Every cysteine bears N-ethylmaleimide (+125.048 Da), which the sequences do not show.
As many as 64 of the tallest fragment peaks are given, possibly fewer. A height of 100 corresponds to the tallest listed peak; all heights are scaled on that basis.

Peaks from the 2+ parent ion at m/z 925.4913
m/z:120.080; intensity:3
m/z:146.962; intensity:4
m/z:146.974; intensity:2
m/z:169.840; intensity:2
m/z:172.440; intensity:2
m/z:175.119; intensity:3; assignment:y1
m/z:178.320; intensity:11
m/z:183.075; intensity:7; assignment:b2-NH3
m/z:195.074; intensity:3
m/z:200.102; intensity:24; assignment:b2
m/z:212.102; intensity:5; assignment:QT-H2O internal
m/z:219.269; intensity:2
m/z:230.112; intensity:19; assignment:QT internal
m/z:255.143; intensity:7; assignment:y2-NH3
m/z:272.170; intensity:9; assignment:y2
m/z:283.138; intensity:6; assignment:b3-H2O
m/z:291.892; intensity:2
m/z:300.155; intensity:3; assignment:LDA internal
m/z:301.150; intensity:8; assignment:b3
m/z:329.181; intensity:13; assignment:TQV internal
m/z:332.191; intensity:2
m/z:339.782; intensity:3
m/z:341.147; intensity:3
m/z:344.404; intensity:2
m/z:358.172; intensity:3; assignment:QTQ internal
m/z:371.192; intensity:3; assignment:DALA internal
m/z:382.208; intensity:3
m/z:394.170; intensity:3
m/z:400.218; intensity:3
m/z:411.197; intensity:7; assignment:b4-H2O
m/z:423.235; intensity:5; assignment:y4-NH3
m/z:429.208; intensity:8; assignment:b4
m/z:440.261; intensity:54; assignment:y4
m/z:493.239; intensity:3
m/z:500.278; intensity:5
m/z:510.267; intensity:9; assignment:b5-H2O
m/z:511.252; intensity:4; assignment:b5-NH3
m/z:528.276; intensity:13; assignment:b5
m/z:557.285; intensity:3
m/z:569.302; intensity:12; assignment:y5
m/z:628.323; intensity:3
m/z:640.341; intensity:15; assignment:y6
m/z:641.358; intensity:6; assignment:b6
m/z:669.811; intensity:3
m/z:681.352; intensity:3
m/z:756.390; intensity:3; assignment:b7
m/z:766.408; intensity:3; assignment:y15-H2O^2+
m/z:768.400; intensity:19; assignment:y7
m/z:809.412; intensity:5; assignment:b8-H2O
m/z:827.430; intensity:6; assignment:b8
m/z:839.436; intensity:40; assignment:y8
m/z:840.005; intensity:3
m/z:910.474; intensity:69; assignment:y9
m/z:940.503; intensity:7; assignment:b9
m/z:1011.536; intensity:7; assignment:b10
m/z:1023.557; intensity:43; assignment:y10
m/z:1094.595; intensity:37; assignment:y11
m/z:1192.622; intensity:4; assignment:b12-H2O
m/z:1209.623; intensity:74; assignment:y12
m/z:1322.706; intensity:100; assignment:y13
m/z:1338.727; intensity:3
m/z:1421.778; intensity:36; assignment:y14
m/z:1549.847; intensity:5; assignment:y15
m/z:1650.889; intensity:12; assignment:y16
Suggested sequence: AQTQVLDALAAQAEPAPR
Confidence in the match: almost certain
Chemical formula: C79H132N24O27
Calculated monoisotopic mass: 1848.9694 Da
Mass error: -0.7 ppm
Explained intensity: 91%
Order taken from the database: A1-Q2, P15-A16

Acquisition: The study's record names Yarrowia lipolytica and Rhodotorula toruloides. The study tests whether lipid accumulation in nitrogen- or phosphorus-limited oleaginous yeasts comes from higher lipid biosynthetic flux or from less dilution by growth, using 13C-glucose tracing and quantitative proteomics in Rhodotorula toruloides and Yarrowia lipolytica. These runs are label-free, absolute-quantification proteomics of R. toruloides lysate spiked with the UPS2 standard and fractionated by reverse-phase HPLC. Sample conditions: strain: IFO0880; material: cells; method: label-free data-dependent acquisition, Orbitrap Fusion Lumos. Enzyme used for proteolysis: trypsin. Spectra were acquired by HCD fragmentation.